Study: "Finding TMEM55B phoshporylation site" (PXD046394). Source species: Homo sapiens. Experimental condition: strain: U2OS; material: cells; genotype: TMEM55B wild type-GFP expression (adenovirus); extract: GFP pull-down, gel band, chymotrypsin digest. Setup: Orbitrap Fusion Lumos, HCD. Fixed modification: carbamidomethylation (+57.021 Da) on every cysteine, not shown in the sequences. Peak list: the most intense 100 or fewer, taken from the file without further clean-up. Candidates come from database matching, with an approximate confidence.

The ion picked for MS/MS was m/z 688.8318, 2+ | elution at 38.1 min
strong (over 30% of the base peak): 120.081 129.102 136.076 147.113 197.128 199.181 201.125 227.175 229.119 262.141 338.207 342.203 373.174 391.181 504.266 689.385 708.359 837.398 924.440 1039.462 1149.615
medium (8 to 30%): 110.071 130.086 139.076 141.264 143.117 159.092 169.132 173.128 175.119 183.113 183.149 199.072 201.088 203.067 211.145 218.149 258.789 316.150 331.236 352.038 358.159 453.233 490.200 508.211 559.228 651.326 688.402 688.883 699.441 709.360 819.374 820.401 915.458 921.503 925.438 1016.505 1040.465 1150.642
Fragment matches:
- 120.081: imm. F
- 129.102: y1-H2O
- 130.086: y1-NH3
- 147.113: y1
- 197.128: a2
- 201.125: LD-CO internal
- 203.067: DS internal
- 229.119: LD internal
- 262.141: y2
- 316.150: LDS internal
- 338.207: b3
- 358.159: LED internal
- 373.174: y3-H2O
- 391.181: y3
- 453.233: b4
- 504.266: y4
- 651.326: y5
- 708.359: y6
- 709.360: y6+i
- 819.374: y7-H2O
- 837.398: y7
- 924.440: y8
- 925.438: y8+i
- 1039.462: y9
- 1040.465: y9+i
Candidate sequences:
#1 (-17.03)-QLLDSEGFLEDK - near certain, 99%
Mods: cyclisation to pyroglutamate on the N-terminus
Chemical formula: C61H93N13O23
Intensity explained: 54%
From protein: TBC1 domain family member 9B (TBC1D9B, Q66K14)
Residues: 251-262
Another precursor seems to contribute: ILDLSNFEILAK, charge 2, m/z 688.40; its peaks: y2 218.149, b2 227.175, y3 331.236, b3 342.203, y8 921.503, y10 1149.615